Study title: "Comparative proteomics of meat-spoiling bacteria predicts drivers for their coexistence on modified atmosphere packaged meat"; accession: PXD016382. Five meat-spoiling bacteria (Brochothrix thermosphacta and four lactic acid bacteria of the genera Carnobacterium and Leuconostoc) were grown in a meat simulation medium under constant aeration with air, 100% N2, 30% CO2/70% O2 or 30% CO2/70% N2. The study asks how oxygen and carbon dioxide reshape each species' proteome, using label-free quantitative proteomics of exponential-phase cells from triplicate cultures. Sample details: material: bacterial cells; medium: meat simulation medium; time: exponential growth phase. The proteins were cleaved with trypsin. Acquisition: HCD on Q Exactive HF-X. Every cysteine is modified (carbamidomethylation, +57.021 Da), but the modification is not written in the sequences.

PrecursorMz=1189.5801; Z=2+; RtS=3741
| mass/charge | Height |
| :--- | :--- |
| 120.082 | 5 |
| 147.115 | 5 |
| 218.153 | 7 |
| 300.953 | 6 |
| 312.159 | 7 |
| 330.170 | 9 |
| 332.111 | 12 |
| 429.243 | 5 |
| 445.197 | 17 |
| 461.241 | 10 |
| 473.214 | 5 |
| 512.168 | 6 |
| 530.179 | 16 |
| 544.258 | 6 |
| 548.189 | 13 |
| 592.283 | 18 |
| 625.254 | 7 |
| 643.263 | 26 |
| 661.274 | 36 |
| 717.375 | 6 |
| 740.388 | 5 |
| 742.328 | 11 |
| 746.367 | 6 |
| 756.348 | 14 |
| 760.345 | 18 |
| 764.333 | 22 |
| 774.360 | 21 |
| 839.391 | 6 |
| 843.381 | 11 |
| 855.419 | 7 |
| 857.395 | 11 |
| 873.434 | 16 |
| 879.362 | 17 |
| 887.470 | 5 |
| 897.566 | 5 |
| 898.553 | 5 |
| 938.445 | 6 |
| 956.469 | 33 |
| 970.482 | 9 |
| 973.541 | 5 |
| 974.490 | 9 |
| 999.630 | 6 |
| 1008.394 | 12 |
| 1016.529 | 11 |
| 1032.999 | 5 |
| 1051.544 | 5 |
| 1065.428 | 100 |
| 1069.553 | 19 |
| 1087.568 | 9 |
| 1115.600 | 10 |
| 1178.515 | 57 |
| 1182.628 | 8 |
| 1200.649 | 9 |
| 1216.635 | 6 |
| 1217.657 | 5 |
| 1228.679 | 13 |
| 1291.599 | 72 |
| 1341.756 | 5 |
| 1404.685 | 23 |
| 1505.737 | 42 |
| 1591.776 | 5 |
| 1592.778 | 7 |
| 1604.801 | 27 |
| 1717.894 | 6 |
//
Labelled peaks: y1 +K at 147.115, y2 +A at 218.153, y4 +NE at 461.241, y5 +M at 592.283, y7 +GD at 764.333, y8 +D at 879.362, y10 +GE at 1065.428, y11 +L at 1178.515, y12 +I at 1291.599, y13 +I at 1404.685, y14 +T at 1505.737, y15 +V at 1604.801, y16 +I at 1717.894, b3 +ISE at 330.170, b4 +D at 445.197, b6 +SE at 661.274, b7 +I at 774.360, b8 +V at 873.434, b10 +TI at 1087.568, b11 +I at 1200.649, b3-H2O at 312.159, b6-H2O at 643.263, b7-H2O at 756.348, b8-H2O at 855.419, b9-H2O at 956.469, b10-H2O at 1069.553, a7 at 746.367, internal SED at 332.111
ID: ISEDSEIVTIILGEDGDMNEAK, 99%
Modifications: none; Chemical formula: C99H164N24O41S; Calculated mass: 2377.1207 Da; Bonds covered: 15 of 21; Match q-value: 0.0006; From protein: DAK2 domain-containing protein (RAK27_17205, A0AAW9K3M9); Position in protein: 502-523; Organism: Carnobacterium maltaromaticum; Neutral mass: 2377.146 Da; Specificity: one end was not made by the enzyme; Stretches of unproven order: I1-E3, S5-E6, G13-E14, G16-D17, N19-E20